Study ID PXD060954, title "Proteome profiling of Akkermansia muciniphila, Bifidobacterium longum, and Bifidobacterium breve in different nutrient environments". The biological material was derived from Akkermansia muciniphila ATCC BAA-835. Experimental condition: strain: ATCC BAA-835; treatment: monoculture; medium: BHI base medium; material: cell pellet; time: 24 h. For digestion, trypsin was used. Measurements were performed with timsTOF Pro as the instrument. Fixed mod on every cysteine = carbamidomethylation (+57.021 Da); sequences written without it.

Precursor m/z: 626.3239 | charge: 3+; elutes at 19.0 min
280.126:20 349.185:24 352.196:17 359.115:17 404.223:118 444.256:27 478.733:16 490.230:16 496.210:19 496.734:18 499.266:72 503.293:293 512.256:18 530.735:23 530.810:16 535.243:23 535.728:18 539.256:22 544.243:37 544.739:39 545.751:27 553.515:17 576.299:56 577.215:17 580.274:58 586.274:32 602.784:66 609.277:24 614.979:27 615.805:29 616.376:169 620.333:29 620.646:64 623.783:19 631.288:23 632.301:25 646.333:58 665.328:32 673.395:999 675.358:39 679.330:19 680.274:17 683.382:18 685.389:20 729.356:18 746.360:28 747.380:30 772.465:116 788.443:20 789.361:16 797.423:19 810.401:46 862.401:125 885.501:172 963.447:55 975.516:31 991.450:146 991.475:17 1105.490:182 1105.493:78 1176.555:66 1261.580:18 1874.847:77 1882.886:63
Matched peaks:
y(3)	404.223
y(4)	503.293
y(5)	616.376
y(6)	673.395
y(7)	772.465
b(3)	352.196
b(4)	499.266
b(5)	646.333
b(6)	747.380
b(7)	862.401
b(8)	991.450
b(9)	1105.493
b(10)(2+)	602.784
b(11)	1261.580
b(11)(2+)	631.288
b(9)-H2O(2+)	544.243
b(9)-NH3(2+)	544.739
b(12)-NH3(2+)	679.330
parent-NH3(3+)	620.646
Peptide: TIHFFTDENVGLVQTR, firm, 99%
Mods: none
Elemental formula: C84H129N23O26
Mass error: +1.0 ppm
Bonds covered: 11 of 15
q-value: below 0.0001
Protein: Glycosyl transferase family 2 (Amuc_1766, B2UMM8)
Species: Akkermansia muciniphila
Order taken from the database: T1-H3, Q14-R16
Probable co-eluting peptide: SQGGIQGVTYPIVSDINK (3+, m/z 626.00): y(5) 576.299, y(7) 788.443, y(8) 885.501, b(10) 991.475